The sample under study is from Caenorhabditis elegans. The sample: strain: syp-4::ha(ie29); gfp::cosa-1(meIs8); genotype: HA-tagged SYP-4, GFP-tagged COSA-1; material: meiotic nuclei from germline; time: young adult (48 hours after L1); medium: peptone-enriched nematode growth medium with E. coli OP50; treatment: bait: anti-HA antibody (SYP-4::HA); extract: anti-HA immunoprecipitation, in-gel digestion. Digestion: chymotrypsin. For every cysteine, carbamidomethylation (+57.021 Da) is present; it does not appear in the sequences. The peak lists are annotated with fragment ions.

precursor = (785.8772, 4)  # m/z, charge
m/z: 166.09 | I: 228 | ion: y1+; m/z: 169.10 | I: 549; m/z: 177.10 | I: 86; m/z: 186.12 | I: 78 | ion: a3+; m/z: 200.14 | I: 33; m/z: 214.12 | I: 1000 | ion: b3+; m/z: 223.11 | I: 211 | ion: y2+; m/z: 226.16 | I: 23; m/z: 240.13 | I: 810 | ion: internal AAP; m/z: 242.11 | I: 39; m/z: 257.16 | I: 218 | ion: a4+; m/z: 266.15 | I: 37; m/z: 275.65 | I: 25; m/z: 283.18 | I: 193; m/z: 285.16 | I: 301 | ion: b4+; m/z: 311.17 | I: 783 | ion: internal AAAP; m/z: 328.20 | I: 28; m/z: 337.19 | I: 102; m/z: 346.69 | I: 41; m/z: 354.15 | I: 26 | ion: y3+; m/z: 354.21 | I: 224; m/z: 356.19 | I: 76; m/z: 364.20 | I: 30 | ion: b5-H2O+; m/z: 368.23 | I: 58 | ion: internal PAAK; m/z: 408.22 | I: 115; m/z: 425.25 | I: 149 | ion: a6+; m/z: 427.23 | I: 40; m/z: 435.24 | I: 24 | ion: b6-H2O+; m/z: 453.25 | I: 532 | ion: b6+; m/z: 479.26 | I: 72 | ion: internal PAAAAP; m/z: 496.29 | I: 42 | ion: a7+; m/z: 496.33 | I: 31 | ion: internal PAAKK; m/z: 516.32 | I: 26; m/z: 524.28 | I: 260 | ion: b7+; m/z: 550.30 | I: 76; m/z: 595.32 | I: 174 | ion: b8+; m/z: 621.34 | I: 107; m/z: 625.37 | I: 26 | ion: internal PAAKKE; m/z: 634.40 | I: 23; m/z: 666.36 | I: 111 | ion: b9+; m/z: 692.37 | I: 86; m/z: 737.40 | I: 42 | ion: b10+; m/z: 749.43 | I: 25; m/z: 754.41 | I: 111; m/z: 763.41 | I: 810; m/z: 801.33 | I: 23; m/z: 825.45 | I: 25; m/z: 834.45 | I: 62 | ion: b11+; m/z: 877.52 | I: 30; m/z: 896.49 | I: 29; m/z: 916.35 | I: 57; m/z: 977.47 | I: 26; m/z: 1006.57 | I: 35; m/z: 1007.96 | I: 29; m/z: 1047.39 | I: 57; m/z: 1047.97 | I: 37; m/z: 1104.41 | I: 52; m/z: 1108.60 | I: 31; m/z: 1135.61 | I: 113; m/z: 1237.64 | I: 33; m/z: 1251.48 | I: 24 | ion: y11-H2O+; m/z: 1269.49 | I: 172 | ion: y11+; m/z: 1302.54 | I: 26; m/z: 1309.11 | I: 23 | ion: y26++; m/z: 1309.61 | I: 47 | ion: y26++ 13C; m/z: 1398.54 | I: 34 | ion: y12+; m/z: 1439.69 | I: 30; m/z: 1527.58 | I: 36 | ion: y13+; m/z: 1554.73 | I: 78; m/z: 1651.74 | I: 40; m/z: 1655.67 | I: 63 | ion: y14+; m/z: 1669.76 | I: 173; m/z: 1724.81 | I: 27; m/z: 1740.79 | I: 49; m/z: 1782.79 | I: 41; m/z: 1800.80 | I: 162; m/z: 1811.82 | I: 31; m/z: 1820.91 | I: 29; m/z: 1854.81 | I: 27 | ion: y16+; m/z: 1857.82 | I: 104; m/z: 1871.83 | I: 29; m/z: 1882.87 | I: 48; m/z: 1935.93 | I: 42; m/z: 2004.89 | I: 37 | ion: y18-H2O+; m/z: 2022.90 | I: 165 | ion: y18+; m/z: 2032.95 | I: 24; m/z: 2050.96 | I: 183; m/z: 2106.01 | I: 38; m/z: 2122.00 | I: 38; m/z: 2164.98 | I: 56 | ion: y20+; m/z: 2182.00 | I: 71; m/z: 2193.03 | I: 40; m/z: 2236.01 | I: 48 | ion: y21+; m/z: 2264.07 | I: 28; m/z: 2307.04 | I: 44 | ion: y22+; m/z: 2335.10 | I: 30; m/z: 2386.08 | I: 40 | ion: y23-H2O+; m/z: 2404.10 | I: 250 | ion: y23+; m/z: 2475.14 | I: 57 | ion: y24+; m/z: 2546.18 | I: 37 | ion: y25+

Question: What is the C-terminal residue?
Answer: The residue is phenylalanine (F).

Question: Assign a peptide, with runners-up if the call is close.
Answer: AAAAPAAAAAPAAAAPAAKKEEPKEESDDDMGF
Est. probability: 0.99

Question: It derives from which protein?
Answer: Large ribosomal subunit protein uL10 (rplp-0, Q93572), residues 276 to 308.

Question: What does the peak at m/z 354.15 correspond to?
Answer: Assignment for m/z 354.15: y3+, i.e. the last 3 residues (MGF), charge 1+.

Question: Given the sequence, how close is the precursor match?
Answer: We calculate m/z 785.8765, so the error is +0.9 ppm.